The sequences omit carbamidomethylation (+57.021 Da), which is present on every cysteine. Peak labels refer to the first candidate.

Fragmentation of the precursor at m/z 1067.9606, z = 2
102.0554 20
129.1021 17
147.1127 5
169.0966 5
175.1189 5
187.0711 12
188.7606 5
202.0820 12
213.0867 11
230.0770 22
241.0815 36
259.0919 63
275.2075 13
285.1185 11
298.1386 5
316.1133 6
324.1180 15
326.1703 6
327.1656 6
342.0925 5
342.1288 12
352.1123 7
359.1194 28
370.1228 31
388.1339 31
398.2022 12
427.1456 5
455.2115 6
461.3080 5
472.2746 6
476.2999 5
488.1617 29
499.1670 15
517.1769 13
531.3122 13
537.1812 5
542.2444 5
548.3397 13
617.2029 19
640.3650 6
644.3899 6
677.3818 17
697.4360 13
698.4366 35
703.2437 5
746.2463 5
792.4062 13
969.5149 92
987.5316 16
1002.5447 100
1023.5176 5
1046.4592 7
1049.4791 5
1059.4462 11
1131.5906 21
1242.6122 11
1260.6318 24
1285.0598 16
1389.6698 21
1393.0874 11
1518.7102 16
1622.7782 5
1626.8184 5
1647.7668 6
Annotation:
147.1127: y1
275.2075: y2
461.3080: y4
548.3397: y5
677.3818: y6
792.4062: y7
1002.5447: y9
1131.5906: y10
1260.6318: y11
1389.6698: y12
1518.7102: y13
1647.7668: y14
230.0770: b2
359.1194: b3
488.1617: b4
617.2029: b5
746.2463: b6
129.1021: y1-H2O
531.3122: y5-NH3
1242.6122: y11-H2O
202.0820: a2
1059.4462: prec-NH3^2+
241.0815: int(EE-H2O)
259.0919: int(EE)
326.1703: int(PLD)
370.1228: int(EEE-H2O)
388.1339: int(EEE)
455.2115: int(EPLD)
517.1769: int(EEEE)
542.2444: int(PLDES)
102.0554: imm. E
Peptide candidates:
  (carb)-GEEEEEEEEPLDESSVKK 99%
Calculated monoisotopic mass: 2133.9073 Da | Cleavages seen: 14 of 17

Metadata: Species of origin: Homo sapiens. Sample details: material: T lymphocyte nuclei; extract: TiO2 phosphopeptide enrichment; silac mix: resting vs IL-2 stimulated 5 min. Precursor fragmentation: HCD.